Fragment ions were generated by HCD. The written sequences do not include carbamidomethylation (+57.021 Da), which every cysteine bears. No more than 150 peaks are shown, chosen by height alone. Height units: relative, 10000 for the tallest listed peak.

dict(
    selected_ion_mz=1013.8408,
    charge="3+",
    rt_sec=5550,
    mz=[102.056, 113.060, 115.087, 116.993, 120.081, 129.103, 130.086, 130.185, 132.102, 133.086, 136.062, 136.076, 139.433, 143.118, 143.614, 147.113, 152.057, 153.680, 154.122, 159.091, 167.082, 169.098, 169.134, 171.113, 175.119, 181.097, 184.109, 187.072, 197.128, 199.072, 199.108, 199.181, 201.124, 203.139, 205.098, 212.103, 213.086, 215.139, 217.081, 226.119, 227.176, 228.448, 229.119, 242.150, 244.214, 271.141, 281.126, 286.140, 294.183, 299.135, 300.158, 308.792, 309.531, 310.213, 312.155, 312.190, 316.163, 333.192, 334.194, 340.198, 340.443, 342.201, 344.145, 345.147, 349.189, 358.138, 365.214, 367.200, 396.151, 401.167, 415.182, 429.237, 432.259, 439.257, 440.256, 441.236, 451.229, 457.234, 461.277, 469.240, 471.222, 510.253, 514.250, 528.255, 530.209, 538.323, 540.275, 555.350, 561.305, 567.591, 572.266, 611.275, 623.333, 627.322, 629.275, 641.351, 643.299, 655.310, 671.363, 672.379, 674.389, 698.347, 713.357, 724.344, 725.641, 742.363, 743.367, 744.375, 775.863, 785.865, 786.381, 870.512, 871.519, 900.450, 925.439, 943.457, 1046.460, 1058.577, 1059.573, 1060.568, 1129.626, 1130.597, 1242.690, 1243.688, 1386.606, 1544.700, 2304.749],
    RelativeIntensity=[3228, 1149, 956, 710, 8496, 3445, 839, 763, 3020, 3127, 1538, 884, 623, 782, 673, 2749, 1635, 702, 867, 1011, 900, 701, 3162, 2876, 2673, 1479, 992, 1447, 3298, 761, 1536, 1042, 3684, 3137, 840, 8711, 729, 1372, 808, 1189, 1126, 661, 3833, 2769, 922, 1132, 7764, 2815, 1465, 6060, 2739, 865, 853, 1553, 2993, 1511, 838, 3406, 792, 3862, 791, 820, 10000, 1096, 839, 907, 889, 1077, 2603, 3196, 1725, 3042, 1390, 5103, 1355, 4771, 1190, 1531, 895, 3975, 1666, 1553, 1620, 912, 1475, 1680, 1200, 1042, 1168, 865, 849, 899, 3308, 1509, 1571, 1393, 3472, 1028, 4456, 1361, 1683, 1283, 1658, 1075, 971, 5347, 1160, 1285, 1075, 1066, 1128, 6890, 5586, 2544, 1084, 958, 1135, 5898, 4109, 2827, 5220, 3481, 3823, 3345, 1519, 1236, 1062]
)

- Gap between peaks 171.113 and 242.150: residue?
  Observed 71.037, residue mass 71.037, matched to alanine (A).

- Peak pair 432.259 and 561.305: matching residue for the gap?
  For a gap of 129.046, the match is glutamate (E), with residue mass 129.043.

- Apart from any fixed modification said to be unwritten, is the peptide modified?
  Modifications to report: none.

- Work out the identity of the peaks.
  147.113: y1, 333.192: y2, 432.259: y3, 561.305: y4, 674.389: y5, 870.512: y7, 1058.577: y9, 1242.690: y11, 171.113: b2, 242.150: b3, 471.222: b5, 572.266: b6, 943.457: b10, 1386.606: b14, 129.103: y1-H2O, 130.086: y1-NH3, 316.163: y2-NH3, 925.439: b10-H2O, 143.118: a2, 102.056: Imm-E, 159.091: Imm-W, 334.194: y2 isotope, 871.519: y7 isotope, 1059.573: y9 isotope, 1060.568: y9 2nd isotope, 1243.688: y11 isotope

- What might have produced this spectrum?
  IGANDTVNSAAQEDPNSIIAGMPVLEVWK
Conf.: secure, 99%
Competing matches: none close

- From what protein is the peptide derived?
  NAD(P) transhydrogenase, mitochondrial (NNT, Q13423), residues 1006 to 1034.

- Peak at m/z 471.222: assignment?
  m/z 471.222 is due to b5, that is, the first 5 residues (IGAND), charge 1+.

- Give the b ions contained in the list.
  b2, b3, b5, b6, b10 and b14.